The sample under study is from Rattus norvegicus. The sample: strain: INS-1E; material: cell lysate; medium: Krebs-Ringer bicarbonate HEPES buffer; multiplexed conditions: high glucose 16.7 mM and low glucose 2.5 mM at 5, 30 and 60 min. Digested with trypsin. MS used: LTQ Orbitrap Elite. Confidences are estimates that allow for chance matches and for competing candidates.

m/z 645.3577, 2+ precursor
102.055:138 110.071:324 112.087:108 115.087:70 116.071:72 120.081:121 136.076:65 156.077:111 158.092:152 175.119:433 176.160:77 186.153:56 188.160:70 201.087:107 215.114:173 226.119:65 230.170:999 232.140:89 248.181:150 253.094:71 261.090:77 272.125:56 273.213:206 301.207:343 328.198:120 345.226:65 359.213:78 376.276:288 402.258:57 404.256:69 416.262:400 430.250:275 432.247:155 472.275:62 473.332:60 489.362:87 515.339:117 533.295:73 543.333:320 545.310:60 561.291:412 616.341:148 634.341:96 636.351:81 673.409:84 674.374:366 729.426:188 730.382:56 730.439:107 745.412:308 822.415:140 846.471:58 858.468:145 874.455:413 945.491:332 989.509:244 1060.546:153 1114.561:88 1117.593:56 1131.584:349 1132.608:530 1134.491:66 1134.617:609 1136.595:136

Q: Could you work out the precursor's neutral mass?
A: That works out to 1288.701 Da: (m/z − 1.00728) × 2.

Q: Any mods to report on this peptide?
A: Yes, as follows: a TMT 6/10/11-plex tag on the N-terminus.

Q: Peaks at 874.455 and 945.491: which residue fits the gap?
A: They sit 71.036 apart, and that matches alanine (A) (residue mass 71.037).

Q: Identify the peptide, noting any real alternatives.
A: (+229.16)-AMEIAEALGR
Conf.: near certain, 99%

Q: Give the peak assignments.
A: intact tag 230.170, y1 175.119, b6 874.455, b3 561.291, y4 416.262, b4 674.374, b1 301.207, b7 945.491, b5 745.412, y9 989.509, a1 273.213, y7 729.426, y2-NH3 215.114, b2 432.247, y1-NH3 158.092, y6 616.341, y8 858.468, imm(E) 102.055, y3-NH3 328.198, imm(R-NH3) 112.087, AE internal 201.087, y2 232.140, parent-H2O(2+) 636.351, ME internal 261.090, a3 533.295, a2 404.256, y3 345.226, AEA internal 272.125